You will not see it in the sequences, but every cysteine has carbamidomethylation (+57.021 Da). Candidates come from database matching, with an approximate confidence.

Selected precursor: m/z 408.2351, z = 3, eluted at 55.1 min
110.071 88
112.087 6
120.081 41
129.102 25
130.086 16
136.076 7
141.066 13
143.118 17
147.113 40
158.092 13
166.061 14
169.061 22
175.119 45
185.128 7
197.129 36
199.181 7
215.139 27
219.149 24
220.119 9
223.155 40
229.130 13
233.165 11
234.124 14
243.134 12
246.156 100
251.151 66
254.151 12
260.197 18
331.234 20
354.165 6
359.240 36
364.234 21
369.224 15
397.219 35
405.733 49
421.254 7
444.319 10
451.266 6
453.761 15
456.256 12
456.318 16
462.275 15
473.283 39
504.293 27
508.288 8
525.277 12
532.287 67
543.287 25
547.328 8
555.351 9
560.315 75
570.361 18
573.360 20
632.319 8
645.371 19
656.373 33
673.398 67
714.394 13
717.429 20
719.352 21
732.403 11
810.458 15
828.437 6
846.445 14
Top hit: EGLLHISNIAR, confident
Modified residues: none
Molecular formula: C53H91N17O16
Monoisotopic mass: 1221.6830 Da
Error: +0.4 ppm
Matched intensity: 63%
Bonds covered: 9 of 10
Measured neutral mass: 1221.683 Da
Residues the ladder does not order: G2-L3
Peak labels: Imm-H (110.071); Imm-R-17 (112.087); y1-17 (158.092); b2-18 (169.061); y1 (175.119); int IA (185.128); int LH-28 (223.155); y2-17 (229.130); y2 (246.156); int LH (251.151); y3 (359.240); int LLH (364.234); y7-17^2 (397.219); y7^2 (405.733); int GLLH (421.254); int LHIS (451.266); y8-17^2 (453.761); y4-17 (456.256); y8^2 (462.275); y4 (473.283); b5-18 (532.287); y5-17 (543.287); y10^2 (547.328); y5 (560.315); b6-18 (645.371); y6-17 (656.373); y6 (673.398); b7-18 (732.403); y7 (810.458); b8-18 (846.445)

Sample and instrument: Protein cleavage by trypsin. Mass spectrometer: Orbitrap Exploris 480. Fragmentation method: HCD.